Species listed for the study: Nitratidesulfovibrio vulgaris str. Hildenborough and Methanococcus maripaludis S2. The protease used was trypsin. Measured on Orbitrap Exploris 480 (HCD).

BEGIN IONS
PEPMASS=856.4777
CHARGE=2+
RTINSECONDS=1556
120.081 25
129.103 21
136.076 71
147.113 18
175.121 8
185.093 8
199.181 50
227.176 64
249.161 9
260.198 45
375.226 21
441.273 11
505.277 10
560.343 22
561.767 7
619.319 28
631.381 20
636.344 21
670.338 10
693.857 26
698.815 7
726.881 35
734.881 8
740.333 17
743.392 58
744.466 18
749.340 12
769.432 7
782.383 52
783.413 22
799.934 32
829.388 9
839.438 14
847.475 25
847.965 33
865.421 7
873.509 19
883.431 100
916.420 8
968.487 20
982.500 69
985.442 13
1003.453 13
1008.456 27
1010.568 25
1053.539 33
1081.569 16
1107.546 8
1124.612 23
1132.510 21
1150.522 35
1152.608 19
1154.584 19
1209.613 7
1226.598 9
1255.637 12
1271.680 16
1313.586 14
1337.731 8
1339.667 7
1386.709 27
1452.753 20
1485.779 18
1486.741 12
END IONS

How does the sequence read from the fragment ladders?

Precursor m/z 856.4777 at 2+ works out to 1710.941 Da neutral mass.

The y series is read from the C-terminus and starts from water plus a proton (19.018):
y1 147.113: +128.095 = K
y2 260.198: +113.085 = L/I
y3 375.226: +115.028 = D
y5 560.343: +185.117 = a gap that fits G + K (order open)
y6 631.381: +71.038 = A
y7 744.466: +113.085 = L/I
y8 873.509: +129.043 = E
y9 1010.568: +137.059 = H
y10 1124.612: +114.044 = N
y11 1271.680: +147.068 = F
y12 1386.709: +115.029 = D
y13 1485.779: +99.070 = V
Between the last y ion and the whole peptide (MH+): 226.17 = a mass that would fit L/I + L/I

b series, read from the N-terminus, beginning at a proton (1.007):
b2 227.176: +226.169 = a mass that would fit L/I + L/I
b4 441.273: +214.097 = a gap that fits D + V (order open)
b 839.438: +398.165 = unidentified residues
b 968.487: +129.049 = E
b 1081.569: +113.082 = L/I
b 1152.608: +71.039 = A
b 1337.731: +185.123 = a gap that fits G + K (order open)
b 1452.753: +115.022 = D
Gap from the last b ion to MH+ - H2O: 241.18 = a gap that fits K + L/I (order open)

That gives {226.169}VDFNHELA{185.123}DLK; these steps do not settle the rest. Leu and Ile weigh the same, so both are written L.

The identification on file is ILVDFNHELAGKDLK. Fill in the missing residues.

226.169: IL, 226.168 by calculation
185.123: GK, 185.116 by calculation
Total: 1710.930 Da calculated, 1710.941 Da from the precursor.

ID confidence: 99%
Peak labels: 147.113 y(1), 260.198 y(2), 375.226 y(3), 560.343 y(5), 631.381 y(6), 744.466 y(7), 873.509 y(8), 1010.568 y(9), 1124.612 y(10), 1271.680 y(11), 636.344 y(11)^2, 1386.709 y(12), 693.857 y(12)^2, 1485.779 y(13), 743.392 y(13)^2, 799.934 y(14)^2, 227.176 b(2), 441.273 b(4), 839.438 b(7), 968.487 b(8), 1081.569 b(9), 1152.608 b(10), 1337.731 b(12), 1452.753 b(13), 726.881 b(13)^2, 129.103 y(1)-H2O, 734.881 y(13)-NH3^2, 199.181 a(2), 847.475 precursor-H2O^2, 847.965 precursor-NH3^2, 120.081 F immonium
Likely co-fragmented peptide: YLSAHEQSSFYTTAVTYNTQTR [z=3] - 175.121 y(1), 505.277 y(4), 619.319 y(5), 782.383 y(6), 829.388 b(7), 883.431 y(7), 916.420 b(8), 982.500 y(8), 1003.453 b(9), 1053.539 y(9), 1150.522 b(10), 1154.584 y(10), 1255.637 y(11), 1313.586 b(11)